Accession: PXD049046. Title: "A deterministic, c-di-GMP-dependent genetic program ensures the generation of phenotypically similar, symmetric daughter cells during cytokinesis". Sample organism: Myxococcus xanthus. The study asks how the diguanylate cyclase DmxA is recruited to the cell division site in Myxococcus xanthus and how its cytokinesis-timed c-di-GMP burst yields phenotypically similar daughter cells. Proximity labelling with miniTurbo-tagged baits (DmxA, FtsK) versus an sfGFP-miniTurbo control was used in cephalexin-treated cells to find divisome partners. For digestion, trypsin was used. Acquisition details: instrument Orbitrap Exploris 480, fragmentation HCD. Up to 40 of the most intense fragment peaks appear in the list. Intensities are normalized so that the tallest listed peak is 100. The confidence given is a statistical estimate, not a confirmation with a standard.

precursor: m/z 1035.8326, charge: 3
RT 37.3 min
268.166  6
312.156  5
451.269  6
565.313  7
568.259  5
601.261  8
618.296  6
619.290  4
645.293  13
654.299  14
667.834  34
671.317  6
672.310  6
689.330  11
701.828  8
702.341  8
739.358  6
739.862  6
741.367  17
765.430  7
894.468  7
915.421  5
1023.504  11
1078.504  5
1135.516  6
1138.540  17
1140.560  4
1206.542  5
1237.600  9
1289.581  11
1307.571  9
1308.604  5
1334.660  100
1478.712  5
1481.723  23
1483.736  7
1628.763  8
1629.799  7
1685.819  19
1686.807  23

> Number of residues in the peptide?
A total of 28 residues.

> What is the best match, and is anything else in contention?
ATIANM[+15.9949]APEYGATIGFFPVDEESLNYLR
Estimated confidence: very strong
Lower-ranked matches: none in contention

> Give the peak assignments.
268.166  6 b3-H2O
312.156  5 internal PVD
451.269  6 y3
565.313  7 y4
568.259  5 unknown
601.261  8 b6-NH3
618.296  6 b6
619.290  4 unknown
645.293  13 unknown
654.299  14 unknown
667.834  34 y11²⁺
671.317  6 b7-H2O
672.310  6 b7-NH3
689.330  11 b7
701.828  8 unknown
702.341  8 unknown
739.358  6 unknown
739.862  6 unknown
741.367  17 y12²⁺
765.430  7 y6
894.468  7 y7
915.421  5 b9
1023.504  11 y8
1078.504  5 b10
1135.516  6 b11
1138.540  17 y9
1140.560  4 unknown
1206.542  5 b12
1237.600  9 y10
1289.581  11 b13-H2O
1307.571  9 b13
1308.604  5 unknown
1334.660  100 y11
1478.712  5 unknown
1481.723  23 y12
1483.736  7 unknown
1628.763  8 y13
1629.799  7 unknown
1685.819  19 y14
1686.807  23 unknown

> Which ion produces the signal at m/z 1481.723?
m/z 1481.723 represents y12, namely the last 12 residues (FPVDEESLNYLR), charge 1+.

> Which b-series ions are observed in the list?
b6, b7, b9, b10, b11, b12 and b13.

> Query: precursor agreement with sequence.
Theory gives m/z 1035.8340; the error is then -1.3 ppm.